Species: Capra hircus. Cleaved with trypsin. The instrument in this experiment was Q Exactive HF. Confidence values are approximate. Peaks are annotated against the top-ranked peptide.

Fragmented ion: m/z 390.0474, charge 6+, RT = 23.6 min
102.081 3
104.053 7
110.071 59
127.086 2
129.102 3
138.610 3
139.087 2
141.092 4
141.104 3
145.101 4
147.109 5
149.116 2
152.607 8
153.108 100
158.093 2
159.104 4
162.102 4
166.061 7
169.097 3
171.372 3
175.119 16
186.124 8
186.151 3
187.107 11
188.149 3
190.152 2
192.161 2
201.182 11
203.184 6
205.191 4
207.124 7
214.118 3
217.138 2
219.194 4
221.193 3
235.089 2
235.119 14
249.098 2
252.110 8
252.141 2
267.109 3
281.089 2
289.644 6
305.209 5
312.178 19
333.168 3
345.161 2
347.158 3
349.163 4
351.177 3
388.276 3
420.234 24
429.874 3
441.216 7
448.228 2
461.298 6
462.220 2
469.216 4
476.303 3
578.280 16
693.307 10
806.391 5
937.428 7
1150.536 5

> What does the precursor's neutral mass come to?
M = (m/z − 1.00728) × 6 = 2334.241 Da.

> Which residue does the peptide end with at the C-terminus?
That is arginine (R).

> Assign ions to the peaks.
175.119 = y1, 312.178 = y2, 441.216 = y3, 578.280 = y4, 289.644 = y4++, 693.307 = y5, 347.158 = y5++, 806.391 = y6, 937.428 = y7, 469.216 = y7++, 1150.536 = y9, 429.874 = y10+++, 462.220 = y11+++, 420.234 = b1, 476.303 = b3++, 158.093 = y1-NH3, 186.124 = int(NV-CO), 207.124 = int(PH-CO), 214.118 = int(NV), 235.119 = int(PH), 249.098 = int(HE-H2O), 252.110 = int(HN), 267.109 = int(HE), 345.161 = int(NVM), 349.163 = int(PHN), 351.177 = int(HNV), 448.228 = int(PHNV), 104.053 = M immonium, 110.071 = H immonium

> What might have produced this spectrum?
[+304.2054]-DVK[+304.2054]PHNVMIDHEHR (prob. 99%)

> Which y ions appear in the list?
y1, y2, y3, y4, y5, y6, y7, y9, y10 and y11.

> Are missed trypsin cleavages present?
The peptide contains none.